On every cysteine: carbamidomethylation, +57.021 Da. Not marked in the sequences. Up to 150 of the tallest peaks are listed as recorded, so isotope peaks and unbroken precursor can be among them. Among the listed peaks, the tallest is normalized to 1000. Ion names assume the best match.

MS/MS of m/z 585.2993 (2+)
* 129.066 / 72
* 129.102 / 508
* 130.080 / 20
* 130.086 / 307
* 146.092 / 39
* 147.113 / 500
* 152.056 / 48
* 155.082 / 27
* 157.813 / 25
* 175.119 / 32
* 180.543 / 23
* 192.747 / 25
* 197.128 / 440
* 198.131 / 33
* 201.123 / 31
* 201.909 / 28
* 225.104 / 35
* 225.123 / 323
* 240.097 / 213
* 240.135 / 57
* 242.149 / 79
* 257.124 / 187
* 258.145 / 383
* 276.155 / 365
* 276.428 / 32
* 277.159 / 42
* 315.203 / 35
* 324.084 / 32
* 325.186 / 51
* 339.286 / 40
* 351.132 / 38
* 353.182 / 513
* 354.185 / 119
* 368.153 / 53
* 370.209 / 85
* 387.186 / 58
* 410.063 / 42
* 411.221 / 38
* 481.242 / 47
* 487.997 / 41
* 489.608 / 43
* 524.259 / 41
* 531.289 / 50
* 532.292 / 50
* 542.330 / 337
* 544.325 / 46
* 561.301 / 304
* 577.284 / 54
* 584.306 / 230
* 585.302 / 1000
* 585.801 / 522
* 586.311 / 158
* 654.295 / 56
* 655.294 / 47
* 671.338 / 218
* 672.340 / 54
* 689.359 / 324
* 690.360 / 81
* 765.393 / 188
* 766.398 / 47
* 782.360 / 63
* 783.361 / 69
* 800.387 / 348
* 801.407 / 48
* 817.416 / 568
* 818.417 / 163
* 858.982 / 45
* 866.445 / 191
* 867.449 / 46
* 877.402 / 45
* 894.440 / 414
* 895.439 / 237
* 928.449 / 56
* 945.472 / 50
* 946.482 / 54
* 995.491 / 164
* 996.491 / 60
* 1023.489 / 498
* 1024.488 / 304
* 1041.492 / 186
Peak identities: [(147.113, "y1 +K"), (276.155, "y2 +E"), (561.301, "y4 +RE"), (689.359, "y5 +Q"), (817.416, "y6 +Q"), (945.472, "y7 +Q"), (225.123, "b2 +(-17.03)-QL"), (353.182, "b3 +Q"), (481.242, "b4 +Q"), (765.393, "b6 +QR"), (894.440, "b7 +E"), (1023.489, "b8 +E"), (129.102, "y1-18"), (130.086, "y1-17"), (258.145, "y2-18"), (387.186, "y3-18"), (671.338, "y5-18"), (800.387, "y6-17"), (928.449, "y7-17"), (877.402, "b7-17"), (197.128, "a2"), (325.186, "a3"), (866.445, "a7"), (995.491, "a8"), (585.302, "parent^2"), (242.149, "int LQ"), (257.124, "int QQ"), (370.209, "int LQQ"), (198.131, "a2 M+1"), (277.159, "y2 M+1"), (354.185, "b3 M+1"), (585.801, "parent^2 M+1"), (672.340, "y5-18 M+1"), (690.360, "y5 M+1"), (766.398, "b6 M+1"), (818.417, "y6 M+1"), (867.449, "a7 M+1"), (895.439, "b7 M+1"), (946.482, "y7 M+1"), (996.491, "a8 M+1"), (1024.488, "b8 M+1")]
Proposed sequence: (-17.03)-QLQQQREEK
Certainty: 99%
Lower-ranked matches: n/a
PTMs: cyclisation to pyroglutamate on the N-terminus | Formula: C48H80N16O18 | Error: +0.3 ppm | Protein: Early endosome antigen 1 (EEA1, Q15075) | Residues: 397-405 | Organism: Homo sapiens | Neutral mass: 1168.584 Da

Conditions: The sample derives from Homo sapiens. Sample details: strain: HEK293T; material: cells; method: Q Exactive, data-dependent MS/MS. The proteins had been digested by trypsin. Fragmentation by HCD.